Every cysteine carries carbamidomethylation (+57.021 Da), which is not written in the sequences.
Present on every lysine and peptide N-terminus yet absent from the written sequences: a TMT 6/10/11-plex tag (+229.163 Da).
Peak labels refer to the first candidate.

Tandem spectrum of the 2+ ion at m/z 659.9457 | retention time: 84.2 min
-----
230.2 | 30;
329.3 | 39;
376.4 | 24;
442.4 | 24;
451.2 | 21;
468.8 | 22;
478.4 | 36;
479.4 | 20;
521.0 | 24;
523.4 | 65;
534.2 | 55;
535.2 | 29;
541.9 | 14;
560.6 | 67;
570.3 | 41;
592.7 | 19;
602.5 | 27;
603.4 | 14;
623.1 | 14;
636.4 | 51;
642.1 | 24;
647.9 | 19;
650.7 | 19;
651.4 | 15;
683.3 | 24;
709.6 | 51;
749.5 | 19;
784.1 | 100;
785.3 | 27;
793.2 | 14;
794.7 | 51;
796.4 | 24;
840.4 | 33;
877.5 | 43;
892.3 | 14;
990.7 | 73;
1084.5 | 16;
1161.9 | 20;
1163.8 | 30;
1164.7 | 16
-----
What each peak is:
329.3 → b(1)+
376.4 → y(1)+
442.4 → b(2)+
523.4 → y(2)+
570.3 → b(3)+
636.4 → y(3)+
650.7 → precursor-H2O++
683.3 → b(4)+
749.5 → y(4)+
796.4 → b(5)+
877.5 → y(5)+
990.7 → y(6)+
Shortlist:
* VIQLLFK - 0.99
Formula: C59[13C]8H113N11[15N]2O13 | Monoisotopic mass: 1317.8790 Da | Mass error: -1.6 ppm | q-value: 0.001 | Residues the ladder does not order: none

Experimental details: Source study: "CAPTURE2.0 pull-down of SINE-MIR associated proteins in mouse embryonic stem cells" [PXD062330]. The analysed material came from Mus musculus. Protein digestion was performed with trypsin. Recorded with CID fragmentation (instrument: Orbitrap Eclipse). Fragments were measured at unit resolution, so match them within 0.5 m/z.